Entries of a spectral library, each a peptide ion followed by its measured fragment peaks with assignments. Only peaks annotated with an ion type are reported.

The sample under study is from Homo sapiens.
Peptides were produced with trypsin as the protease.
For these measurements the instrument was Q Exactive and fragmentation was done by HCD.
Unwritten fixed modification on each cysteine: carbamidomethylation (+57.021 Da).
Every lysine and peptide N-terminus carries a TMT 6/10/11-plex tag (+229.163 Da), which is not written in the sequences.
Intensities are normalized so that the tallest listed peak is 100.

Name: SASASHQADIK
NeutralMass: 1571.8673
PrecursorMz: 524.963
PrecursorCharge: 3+
peaks:
  101.071: 12  # imm Q
  110.071: 100  # imm H
  230.169: 25  # whole tag
  376.275: 43  # y1
  376.698: 4  # b6-H2O++
  385.703: 6  # b6++
  388.238: 5  # b2
  449.732: 9  # b7++
  475.270: 13  # b3
  489.359: 28  # y2
  518.313: 5  # a4
  542.764: 4  # b9++
  546.307: 25  # b4
  604.385: 16  # y3
  605.344: 23  # a5
  615.328: 14  # b5-H2O
  633.339: 50  # b5
  675.422: 22  # y4
  742.403: 5  # a6
  770.396: 5  # b6
  786.456: 6  # y5-NH3
  803.482: 7  # y5
Confidence: confident

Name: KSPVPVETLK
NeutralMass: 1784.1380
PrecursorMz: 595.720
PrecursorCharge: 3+
peaks:
  169.133: 42  # int PV-CO
  197.128: 18  # int PV
  230.169: 58  # whole tag
  294.217: 8  # b1++
  326.170: 12  # int PVE
  337.733: 40  # b2++
  376.275: 49  # y1
  386.259: 12  # b3++
  435.794: 100  # b4++
  489.360: 28  # y2
  533.854: 10  # b6++
  587.428: 12  # b1
  590.407: 39  # y3
  598.376: 14  # b7++
  648.897: 7  # b8++
  674.458: 12  # b2
  701.439: 11  # y4-H2O
  719.449: 48  # y4
  818.517: 23  # y5
  842.586: 31  # a4
  870.581: 25  # b4
  915.570: 70  # y6
Confidence: confident

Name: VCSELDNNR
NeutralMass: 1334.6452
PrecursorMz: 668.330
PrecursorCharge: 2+
peaks:
  102.055: 9  # imm E
  112.087: 14  # imm R-NH3
  133.043: 7  # imm C(cam)
  158.092: 18  # y1-NH3
  175.118: 52  # y1
  230.169: 84  # whole tag
  272.135: 17  # y2-NH3
  289.161: 9  # y2
  301.243: 27  # a1
  329.237: 24  # b1
  359.100: 5  # int CSE-H2O
  377.112: 13  # int CSE
  386.177: 26  # y3-NH3
  403.204: 100  # y3
  489.269: 17  # b2
  518.229: 6  # y4
  548.304: 6  # a3
  576.300: 13  # b3
  631.313: 16  # y5
  659.817: 8  # p-NH3++
  677.348: 15  # a4
  705.342: 53  # b4
  760.356: 7  # y6
  818.425: 15  # b5
  847.389: 9  # y7
  933.453: 45  # b6
  990.383: 6  # y8-NH3
  1007.419: 23  # y8
  1047.490: 8  # b7
Confidence: confident